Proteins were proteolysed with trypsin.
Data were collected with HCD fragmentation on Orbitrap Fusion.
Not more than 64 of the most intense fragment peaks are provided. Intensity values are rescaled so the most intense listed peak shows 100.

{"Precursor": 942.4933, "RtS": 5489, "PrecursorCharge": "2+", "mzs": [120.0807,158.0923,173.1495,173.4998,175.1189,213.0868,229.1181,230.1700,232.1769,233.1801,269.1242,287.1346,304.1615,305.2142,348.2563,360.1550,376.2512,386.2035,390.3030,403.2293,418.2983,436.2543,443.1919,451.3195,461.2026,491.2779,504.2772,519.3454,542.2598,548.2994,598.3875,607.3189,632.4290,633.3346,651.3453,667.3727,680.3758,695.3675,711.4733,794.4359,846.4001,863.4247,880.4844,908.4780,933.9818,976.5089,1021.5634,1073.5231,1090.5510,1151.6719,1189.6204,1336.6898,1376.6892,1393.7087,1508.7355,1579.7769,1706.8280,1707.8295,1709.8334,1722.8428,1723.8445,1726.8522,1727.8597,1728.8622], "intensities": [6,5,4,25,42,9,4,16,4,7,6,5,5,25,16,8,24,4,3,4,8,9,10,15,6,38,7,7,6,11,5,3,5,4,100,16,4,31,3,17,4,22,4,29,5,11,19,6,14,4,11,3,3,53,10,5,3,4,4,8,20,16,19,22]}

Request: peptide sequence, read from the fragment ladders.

The 2+ precursor at m/z 942.4933 corresponds to a neutral mass of 1882.972 Da.

y ions in order from the C-terminus, measured from water plus a proton (19.018):
y1 175.1189: +156.1011 = R
y2 304.1615: +129.0426 = E
y3 403.2293: +99.0678 = V
y4 504.2772: +101.0479 = T
y5 651.3453: +147.0681 = F
y7 863.4247: +212.0794 = a gap (could be D + P, in either order)
y8 976.5089: +113.0842 = L/I
y9 1090.5510: +114.0421 = N
y10 1189.6204: +99.0694 = V
y11 1336.6898: +147.0694 = F
y12 1393.7087: +57.0189 = G
y13 1508.7355: +115.0268 = D
MH+ minus the last y ion: 375.24 = A with the terminal +304.21

b series (read from the N-terminus; start 1.007, a proton):
b1 376.2512: +375.2439 = A with the terminal +304.21
b2 491.2779: +115.0267 = D
b3 548.2994: +57.0215 = G
b4 695.3675: +147.0681 = F
b5 794.4359: +99.0684 = V
b6 908.4780: +114.0421 = N
b7 1021.5634: +113.0854 = L/I

Putting the steps together: [TMTpro]-ADGFVNL<212.0794>FTVER. This is not a full sequence. Each L may be isoleucine.

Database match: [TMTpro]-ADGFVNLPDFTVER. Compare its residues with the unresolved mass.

212.0794: PD, 212.080 by calculation
Total: 1882.975 Da calculated, 1882.972 Da from the precursor.

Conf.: 99%
Fragment ions: {"Imm-F": 120.0807, "y1-NH3": 158.0923, "y1": 175.1189, "int. PD": 213.0868, "int. VE": 229.1181, "y2-NH3": 287.1346, "y2": 304.1615, "intact tag": 305.2142, "a1": 348.2563, "int. PDF": 360.1550, "b1": 376.2512, "y3-NH3": 386.2035, "y3": 403.2293, "int. PDFT": 461.2026, "b2": 491.2779, "y4": 504.2772, "b3": 548.2994, "y5-H2O": 633.3346, "y5": 651.3453, "a4": 667.3727, "b4": 695.3675, "b5": 794.4359, "y7-NH3": 846.4001, "y7": 863.4247, "a6": 880.4844, "b6": 908.4780, "prec-NH3²⁺": 933.9818, "y8": 976.5089, "b7": 1021.5634, "y9-NH3": 1073.5231, "y9": 1090.5510, "y10": 1189.6204, "y11": 1336.6898, "y12-NH3": 1376.6892, "y12": 1393.7087, "y13": 1508.7355}